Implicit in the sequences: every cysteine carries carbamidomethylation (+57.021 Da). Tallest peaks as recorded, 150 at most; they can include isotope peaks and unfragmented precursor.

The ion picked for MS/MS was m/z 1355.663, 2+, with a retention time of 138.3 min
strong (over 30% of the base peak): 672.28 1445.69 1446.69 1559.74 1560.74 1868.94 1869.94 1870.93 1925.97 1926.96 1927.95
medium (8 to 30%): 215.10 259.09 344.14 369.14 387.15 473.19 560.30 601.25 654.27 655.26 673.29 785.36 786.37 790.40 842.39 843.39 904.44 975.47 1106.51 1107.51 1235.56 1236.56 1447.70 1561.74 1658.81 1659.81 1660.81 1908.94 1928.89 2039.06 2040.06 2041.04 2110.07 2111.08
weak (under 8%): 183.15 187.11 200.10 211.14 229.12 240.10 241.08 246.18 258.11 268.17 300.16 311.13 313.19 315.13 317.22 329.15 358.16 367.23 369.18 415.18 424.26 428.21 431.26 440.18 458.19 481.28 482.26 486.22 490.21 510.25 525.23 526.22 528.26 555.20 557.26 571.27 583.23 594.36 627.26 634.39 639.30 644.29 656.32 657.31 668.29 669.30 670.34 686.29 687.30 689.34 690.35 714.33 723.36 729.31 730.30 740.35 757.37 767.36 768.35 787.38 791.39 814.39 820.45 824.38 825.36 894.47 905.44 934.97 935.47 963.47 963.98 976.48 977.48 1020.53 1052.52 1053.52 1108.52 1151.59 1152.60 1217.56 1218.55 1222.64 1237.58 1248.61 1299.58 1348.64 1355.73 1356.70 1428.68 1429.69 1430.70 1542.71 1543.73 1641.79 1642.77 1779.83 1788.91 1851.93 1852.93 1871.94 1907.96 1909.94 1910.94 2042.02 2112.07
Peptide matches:
1. DVEEQALGPIVNPIEMANTEENAVK 99%
Modifications: none
Molecular formula: C115H188N30O43S
Monoisotopic mass: 2709.3167 Da
Explained intensity: 88%
Cleavages seen: 21 of 24
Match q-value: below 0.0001
Fragment matches:
1926.96: y(18) M+1
1925.97: y(18)
672.28: b(6)
1445.69: y(13)
1559.74: y(14)
1869.94: y(17) M+1
1868.94: y(17)
1446.69: y(13) M+1
1927.95: y(18) M+2
1560.74: y(14) M+1
1870.93: y(17) M+2
785.36: b(7)
1659.81: y(15) M+1
2039.06: y(19)
842.39: b(8)
2040.06: y(19) M+1
1658.81: y(15)
1106.51: y(10)
1235.56: y(11)
1561.74: y(14) M+2
904.44: y(8)
975.47: y(9)
1447.70: y(13) M+2
673.29: b(6) M+1
601.25: b(5)
473.19: b(4)
387.15: internal-EEQ
369.14: internal-EEQ-H2O
1908.94: y(18)-NH3
1236.56: y(11) M+1
1107.51: y(10) M+1
2111.08: y(20) M+1
560.30: y(5)
654.27: b(6)-H2O
1660.81: y(15) M+2
344.14: b(3)
790.40: y(7)
843.39: b(8) M+1
215.10: b(2)
259.09: internal-EE
655.26: b(6)-NH3
786.37: b(7) M+1
2110.07: y(20)
905.44: y(8) M+1
1542.71: y(14)-NH3
767.36: b(7)-H2O
1428.68: y(13)-NH3
825.36: b(8)-NH3
976.48: y(9) M+1
258.11: internal-EQ
1909.94: y(18)-NH3 M+1
2112.07: y(20) M+2
824.38: b(8)-H2O
689.34: y(6)
311.13: internal-EQA-H2O
768.35: b(7)-NH3
329.15: internal-EQA
1871.94: y(17) M+3
1348.64: y(12)
431.26: y(4)
1151.59: b(11)
934.97: y(17)++
644.29: a(6)
1910.94: y(18)-NH3 M+2
1053.52: b(10) M+1
424.26: internal-PIVN
240.10: internal-EQ-H2O
1852.93: y(17)-NH3 M+1
1108.52: y(10) M+2
1052.52: b(10)
187.11: a(2)
458.19: internal-EEQA
246.18: y(2)
1543.73: y(14)-NH3 M+1
317.22: y(3)
963.47: y(18)++
1152.60: b(11) M+1
241.08: internal-EE-H2O
183.15: internal-PI-CO
200.10: internal-QA
268.17: internal-LGP
367.23: internal-GPIV
963.98: y(18)++ M+1
935.47: y(17)++ M+1
211.14: internal-PI
486.22: internal-VEEQ
1851.93: y(17)-NH3
229.12: internal-VE
1429.69: y(13)-NH3 M+1
1641.79: y(15)-NH3
757.37: a(7)
1907.96: y(18)-H2O
1248.61: y(23)++
690.35: y(6) M+1
583.23: b(5)-H2O
1430.70: y(13)-NH3 M+2
358.16: internal-VEE
313.19: internal-QAL
814.39: a(8)
977.48: y(9) M+2
315.13: internal-ENA
723.36: y(13)++
1217.56: y(11)-H2O
787.38: b(7) M+2

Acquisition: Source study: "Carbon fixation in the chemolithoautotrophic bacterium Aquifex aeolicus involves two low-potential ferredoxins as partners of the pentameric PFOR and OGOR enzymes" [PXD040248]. Organism(s): Aquifex aeolicus. Shotgun proteomic profiling of the chemolithoautotrophic hyperthermophile Aquifex aeolicus grown on hydrogen, thiosulfate and CO2, to check which carbon fixation enzymes (reverse TCA cycle, putative Wood-Ljungdahl-like pathway) are produced. These two runs are duplicate total-protein extracts prepared with the S-Trap method; there is no experimental contrast. Sample details: strain: VF5; material: cells; medium: SME mineral medium with thiosulfate under H2/CO2; time: late exponential phase; extract: total protein extract (5% SDS), S-Trap digestion. The protease here was trypsin. Recorded with HCD fragmentation (instrument: Q Exactive).